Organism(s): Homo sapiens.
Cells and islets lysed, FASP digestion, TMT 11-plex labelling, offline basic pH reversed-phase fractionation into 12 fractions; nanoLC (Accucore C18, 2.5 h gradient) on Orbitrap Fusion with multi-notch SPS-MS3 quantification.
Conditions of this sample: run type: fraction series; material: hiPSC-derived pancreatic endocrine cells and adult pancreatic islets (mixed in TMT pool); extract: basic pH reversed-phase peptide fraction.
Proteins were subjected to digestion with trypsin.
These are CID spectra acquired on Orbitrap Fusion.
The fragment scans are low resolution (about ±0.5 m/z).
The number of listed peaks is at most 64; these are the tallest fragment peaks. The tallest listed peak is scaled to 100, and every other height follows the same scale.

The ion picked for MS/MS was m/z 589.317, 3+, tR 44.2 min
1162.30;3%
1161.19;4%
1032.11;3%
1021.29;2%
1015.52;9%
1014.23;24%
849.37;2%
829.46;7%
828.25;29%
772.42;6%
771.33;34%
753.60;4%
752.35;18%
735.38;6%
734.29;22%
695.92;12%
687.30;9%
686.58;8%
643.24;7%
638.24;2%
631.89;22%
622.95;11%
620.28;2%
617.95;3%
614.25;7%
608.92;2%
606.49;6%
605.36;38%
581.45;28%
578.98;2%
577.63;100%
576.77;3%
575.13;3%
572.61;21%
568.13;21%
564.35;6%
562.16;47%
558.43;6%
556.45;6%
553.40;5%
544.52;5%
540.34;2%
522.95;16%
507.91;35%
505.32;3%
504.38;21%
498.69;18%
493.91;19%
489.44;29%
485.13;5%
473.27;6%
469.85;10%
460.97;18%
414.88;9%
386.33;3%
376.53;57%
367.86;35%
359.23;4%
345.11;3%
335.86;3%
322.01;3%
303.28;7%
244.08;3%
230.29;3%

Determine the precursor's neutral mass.
The expression (m/z − 1.00728) × 3 evaluates to 1764.929 Da.

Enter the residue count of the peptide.
A total of 11 residues.

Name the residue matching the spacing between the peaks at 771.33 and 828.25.
For a gap of 56.92, the match is glycine (G), with residue mass 57.02.

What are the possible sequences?
[TMT6plex]-ENLGQGWM[Oxidation]TQK[TMT6plex] - 0.99

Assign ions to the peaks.
y2 504.38, y3 605.36, y3(2+) 303.28, y4 752.35, y5(2+) 469.85, y7(2+) 562.16, b2 473.27, b4 643.24, b5 771.33, b5(2+) 386.33, b6 828.25, b6(2+) 414.88, b7 1014.23, b7(2+) 507.91, b8(2+) 581.45, b9(2+) 631.89, y4-H2O 734.29, y5-H2O(2+) 460.97, y6-H2O(2+) 489.44, b3-H2O 568.13, b9-H2O(2+) 622.95, a3 558.43, y1 or y4(2+) 376.53, y6(2+) or b7-H2O(2+) 498.69, b8-H2O(2+) or b8-NH3(2+) 572.61, b10-H2O(2+) or b10-NH3(2+) 687.30, y2 iso1 505.32, y3 iso1 606.49, b5 iso1 772.42